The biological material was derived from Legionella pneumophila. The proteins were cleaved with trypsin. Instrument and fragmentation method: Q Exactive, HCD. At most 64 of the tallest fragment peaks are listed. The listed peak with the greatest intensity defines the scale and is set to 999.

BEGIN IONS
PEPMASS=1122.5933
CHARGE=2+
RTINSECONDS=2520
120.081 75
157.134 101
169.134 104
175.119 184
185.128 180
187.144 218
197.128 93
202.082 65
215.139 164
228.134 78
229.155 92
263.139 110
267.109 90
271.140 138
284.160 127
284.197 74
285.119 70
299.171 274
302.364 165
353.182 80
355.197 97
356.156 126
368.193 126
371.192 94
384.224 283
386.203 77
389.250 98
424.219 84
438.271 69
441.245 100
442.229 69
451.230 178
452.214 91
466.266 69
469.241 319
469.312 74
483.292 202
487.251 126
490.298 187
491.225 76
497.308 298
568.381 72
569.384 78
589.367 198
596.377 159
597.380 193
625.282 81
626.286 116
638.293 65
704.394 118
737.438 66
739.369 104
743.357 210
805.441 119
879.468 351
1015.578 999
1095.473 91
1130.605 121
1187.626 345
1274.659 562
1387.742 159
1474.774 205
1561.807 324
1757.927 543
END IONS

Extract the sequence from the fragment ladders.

Since the precursor at m/z 1122.5933 has charge 2+, its neutral mass is 2243.172 Da.

y series, read from the C-terminus, starting from water plus a proton (19.018):
y1 175.119: +156.101 = R
y3 389.250: +214.131 = a gap that could be L/I + T
y4 490.298: +101.048 = T
y5 589.367: +99.069 = V
y6 704.394: +115.027 = D
y7 805.441: +101.047 = T
y9 1015.578: +210.137 = a gap that could be L/I + P
y10 1130.605: +115.027 = D
y11 1187.626: +57.021 = G
y12 1274.659: +87.033 = S
y13 1387.742: +113.083 = L/I
y14 1474.774: +87.032 = S
y15 1561.807: +87.033 = S
y17 1757.927: +196.120 = a gap that could be P + V
Subtracting the last y ion from MH+: 486.25 = an unassigned stretch

b ladder (N-terminus first), start = proton (1.007):
b2 185.128: +184.121 = a gap that could be A + L/I
b3 299.171: +114.043 = N
b4 386.203: +87.032 = S
b5 487.251: +101.048 = T

Partial sequence: {184.121}NST{196.120}SSLSGD{210.137}TDVT{214.131}R. L is written for L/I.

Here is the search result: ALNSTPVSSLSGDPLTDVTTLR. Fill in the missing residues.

184.121: AL, 184.121 by calculation
196.120: PV, 196.121 by calculation
210.137: PL, 210.137 by calculation
214.131: TL, 214.132 by calculation
Calculated mass 2243.165 Da; observed 2243.172 Da.

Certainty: 0.99
Annotation: 157.134 a2 | 169.134 internal PV-CO | 175.119 y1 | 185.128 b2 | 187.144 internal LT-CO | 197.128 internal PV | 202.082 internal NS | 215.139 internal LT | 228.134 internal LN | 284.160 internal PVS | 299.171 b3 | 368.193 b4-H2O | 371.192 internal PVSS | 386.203 b4 | 389.250 y3 | 469.241 b5-H2O | 487.251 b5 | 490.298 y4 | 589.367 y5 | 704.394 y6 | 805.441 y7 | 879.468 y17++ | 1015.578 y9 | 1130.605 y10 | 1187.626 y11 | 1274.659 y12 | 1387.742 y13 | 1474.774 y14 | 1561.807 y15 | 1757.927 y17